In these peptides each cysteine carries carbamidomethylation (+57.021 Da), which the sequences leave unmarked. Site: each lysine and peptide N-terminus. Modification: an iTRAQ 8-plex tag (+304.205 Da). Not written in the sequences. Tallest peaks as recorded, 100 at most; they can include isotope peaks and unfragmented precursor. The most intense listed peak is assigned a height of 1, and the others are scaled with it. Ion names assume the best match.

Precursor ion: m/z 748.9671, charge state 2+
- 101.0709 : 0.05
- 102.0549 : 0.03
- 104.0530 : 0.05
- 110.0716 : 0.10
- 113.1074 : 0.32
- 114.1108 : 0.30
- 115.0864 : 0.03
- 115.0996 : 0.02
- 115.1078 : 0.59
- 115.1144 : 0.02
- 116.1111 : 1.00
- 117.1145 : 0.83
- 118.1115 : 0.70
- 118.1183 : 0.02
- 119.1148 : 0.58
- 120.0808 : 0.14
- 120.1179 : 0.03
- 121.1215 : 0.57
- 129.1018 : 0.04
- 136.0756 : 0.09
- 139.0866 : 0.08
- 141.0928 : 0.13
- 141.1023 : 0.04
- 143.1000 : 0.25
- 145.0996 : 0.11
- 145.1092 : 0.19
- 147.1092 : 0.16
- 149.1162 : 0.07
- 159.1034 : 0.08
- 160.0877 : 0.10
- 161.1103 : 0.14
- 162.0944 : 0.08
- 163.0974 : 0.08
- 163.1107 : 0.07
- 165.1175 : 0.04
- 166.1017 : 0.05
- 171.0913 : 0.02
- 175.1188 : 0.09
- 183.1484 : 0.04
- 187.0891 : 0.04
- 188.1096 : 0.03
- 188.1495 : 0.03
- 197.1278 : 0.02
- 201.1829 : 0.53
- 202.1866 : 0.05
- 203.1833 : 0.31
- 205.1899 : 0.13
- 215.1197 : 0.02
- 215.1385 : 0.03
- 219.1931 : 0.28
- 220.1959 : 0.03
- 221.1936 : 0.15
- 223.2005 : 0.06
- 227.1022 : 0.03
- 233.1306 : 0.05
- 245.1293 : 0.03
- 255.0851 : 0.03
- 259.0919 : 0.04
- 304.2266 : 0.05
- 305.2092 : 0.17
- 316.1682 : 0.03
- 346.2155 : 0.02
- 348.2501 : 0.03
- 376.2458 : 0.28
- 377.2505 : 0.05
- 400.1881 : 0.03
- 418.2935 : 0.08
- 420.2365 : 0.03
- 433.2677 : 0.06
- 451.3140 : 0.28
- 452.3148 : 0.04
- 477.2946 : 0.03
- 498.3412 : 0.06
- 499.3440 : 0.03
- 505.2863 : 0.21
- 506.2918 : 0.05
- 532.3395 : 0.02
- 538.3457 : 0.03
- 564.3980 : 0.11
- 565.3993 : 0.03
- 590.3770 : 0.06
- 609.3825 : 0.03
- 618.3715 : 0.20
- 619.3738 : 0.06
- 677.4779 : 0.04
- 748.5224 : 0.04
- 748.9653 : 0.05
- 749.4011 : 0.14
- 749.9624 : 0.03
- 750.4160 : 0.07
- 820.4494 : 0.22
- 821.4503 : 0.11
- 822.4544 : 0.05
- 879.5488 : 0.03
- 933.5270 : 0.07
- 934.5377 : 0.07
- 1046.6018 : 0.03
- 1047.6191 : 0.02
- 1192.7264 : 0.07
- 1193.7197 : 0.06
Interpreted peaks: y1 +K at 451.3140, y2 +L at 564.3980, y3 +I at 677.4779, y5 +MA at 879.5488, b1 +A at 376.2458, b2 +E at 505.2863, b3 +L at 618.3715, b5 +MA at 820.4494, b6 +I at 933.5270, b7 +L at 1046.6018, a1 at 348.2501, a2 at 477.2946, a3 at 590.3770, p^2 at 748.9653, int LMA at 316.1682, imm E at 102.0549, imm M at 104.0530, whole tag at 305.2092, reporter at 113.1074, reporter at 114.1108, reporter at 115.1078, reporter at 115.1144, reporter at 116.1111, reporter at 117.1145, reporter at 118.1115, reporter at 118.1183, reporter at 119.1148, reporter at 120.1179, reporter at 121.1215, b1+i at 377.2505, y1+i at 452.3148, b2+i at 506.2918, y2+i at 565.3993, b3+i at 619.3738, b5+i at 821.4503, b5+2i at 822.4544, b6+i at 934.5377
Ranked matches:
  AELMAILK | highly likely, 95%
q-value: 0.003
Protein: SLH domain-containing protein (MAE_43600, B0JSM4)
Species: Microcystis aeruginosa
Precursor neutral mass: 1495.920 Da

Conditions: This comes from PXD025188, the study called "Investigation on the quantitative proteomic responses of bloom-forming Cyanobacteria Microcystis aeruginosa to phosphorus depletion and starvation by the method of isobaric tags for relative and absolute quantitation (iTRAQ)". The sample analysed here came from Microcystis aeruginosa. The study asks how phosphorus limitation changes the proteome of the bloom-forming cyanobacterium Microcystis aeruginosa FACHB-905 and its microcystin production. Cultures were grown for 7 days at 5.4, 0.054 or 0 mg/L phosphorus, and biological replicates were combined in one 8-plex iTRAQ experiment. The runs are the 15 SCX fractions of that single labelled mixture. Cells ground in liquid nitrogen, TCA/acetone precipitation, SDT lysis, FASP trypsin digestion, 8-plex iTRAQ labelling, pooled, SCX fractionation into 15 fractions, C18 nanoLC-MS/MS (60 min) on Q Exactive, positive mode, top-10 HCD. Sample conditions: strain: FACHB-905; material: cells; medium: BG-11 with varied phosphorus; time: 7 days; mixed conditions: phosphorus 5.4 mg/L (2 replicates), 0.054 mg/L (3 replicates), 0 mg/L (3 replicates); fraction: SCX fraction 7. The peptides result from digestion with trypsin. Precursors were fragmented using HCD; instrument: Q Exactive HF.